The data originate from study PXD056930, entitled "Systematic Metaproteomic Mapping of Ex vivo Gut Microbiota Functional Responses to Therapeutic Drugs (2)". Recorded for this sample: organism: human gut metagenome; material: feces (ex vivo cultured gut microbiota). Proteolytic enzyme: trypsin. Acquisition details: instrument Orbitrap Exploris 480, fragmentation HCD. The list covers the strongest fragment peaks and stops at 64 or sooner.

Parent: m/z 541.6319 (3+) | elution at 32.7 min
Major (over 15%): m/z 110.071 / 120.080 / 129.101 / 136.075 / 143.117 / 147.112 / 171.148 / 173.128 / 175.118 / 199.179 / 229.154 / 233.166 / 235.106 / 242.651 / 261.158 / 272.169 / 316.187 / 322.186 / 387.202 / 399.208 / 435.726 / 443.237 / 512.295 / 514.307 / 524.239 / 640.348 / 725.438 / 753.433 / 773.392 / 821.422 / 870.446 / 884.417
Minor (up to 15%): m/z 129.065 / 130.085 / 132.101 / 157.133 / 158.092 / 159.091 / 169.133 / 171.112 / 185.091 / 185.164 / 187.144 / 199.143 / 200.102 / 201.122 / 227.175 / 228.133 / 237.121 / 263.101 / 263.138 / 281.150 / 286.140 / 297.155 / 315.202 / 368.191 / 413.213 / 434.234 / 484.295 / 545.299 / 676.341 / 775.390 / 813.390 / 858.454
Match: RQNIQLPPMEQLR
ID confidence: high, 99%
Modifications: none; Calculated mass: 1621.8722 Da; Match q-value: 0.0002; Neutral mass: 1621.874 Da; Residues the ladder does not order: R1-N3, E10-L12
Peak identities:
- y7, 870.45
- y6, 773.39
- b5, 640.35
- y7^2, 435.73
- y1, 175.12
- a6, 725.44
- b4, 512.30
- b6, 753.43
- b3, 399.21
- y6^2, 387.20
- a4, 484.30
- y5, 676.34
- y4, 545.30
- y1-17, 158.09